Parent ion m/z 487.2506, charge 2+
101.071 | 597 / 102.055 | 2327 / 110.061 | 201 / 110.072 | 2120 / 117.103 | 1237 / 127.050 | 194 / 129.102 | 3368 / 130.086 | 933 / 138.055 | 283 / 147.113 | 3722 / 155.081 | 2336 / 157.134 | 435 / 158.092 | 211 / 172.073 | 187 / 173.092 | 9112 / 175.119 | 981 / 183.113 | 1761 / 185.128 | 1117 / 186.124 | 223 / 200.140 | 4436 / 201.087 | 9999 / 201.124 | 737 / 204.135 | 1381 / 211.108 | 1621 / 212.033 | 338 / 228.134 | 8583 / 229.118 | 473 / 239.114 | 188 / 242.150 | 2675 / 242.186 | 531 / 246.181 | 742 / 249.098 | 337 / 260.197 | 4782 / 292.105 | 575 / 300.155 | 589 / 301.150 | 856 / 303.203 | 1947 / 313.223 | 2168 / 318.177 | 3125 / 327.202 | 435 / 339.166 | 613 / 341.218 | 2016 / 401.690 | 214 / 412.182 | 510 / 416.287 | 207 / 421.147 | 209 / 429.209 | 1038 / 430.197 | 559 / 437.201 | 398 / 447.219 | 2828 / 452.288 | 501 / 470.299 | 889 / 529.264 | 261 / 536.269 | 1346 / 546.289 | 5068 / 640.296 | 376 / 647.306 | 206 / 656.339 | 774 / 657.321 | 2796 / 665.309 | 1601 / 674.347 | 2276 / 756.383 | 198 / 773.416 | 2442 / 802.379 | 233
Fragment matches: 147.113: y1 +K; 204.135: y2 +G; 318.177: y3 +N; 447.219: y4 +E; 546.289: y5 +V; 674.347: y6 +Q; 773.416: y7 +V; 201.087: b2 +AE; 300.155: b3 +V; 129.102: y1-H2O; 130.086: y1-NH3; 186.124: y2-H2O; 301.150: y3-NH3; 429.209: y4-H2O; 430.197: y4-NH3; 529.264: y5-NH3; 656.339: y6-H2O; 657.321: y6-NH3; 756.383: y7-NH3; 173.092: a2; 172.073: int. NG; 200.140: int. VQ-CO; 201.124: int. EV-CO; 211.108: int. EV-H2O; 228.134: int. VQ; 229.118: int. EV; 327.202: int. VQV; 101.071: Imm-Q; 102.055: Imm-E
Potential peptides:
* AEVQVENGK - 0.99
Mods: none; Elemental formula: C40H68N12O16; Calculated monoisotopic mass: 972.4876 Da; Matched intensity: 67%; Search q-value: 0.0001; From protein: Diaminopimelate epimerase (dapF, O32114); Protein positions: 109-117

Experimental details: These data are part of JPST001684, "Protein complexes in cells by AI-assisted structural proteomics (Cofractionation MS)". Sample source (organism): Bacillus subtilis subsp. subtilis str. 168. The sample: strain: 168. The proteins underwent trypsin digestion. MS used: Q Exactive.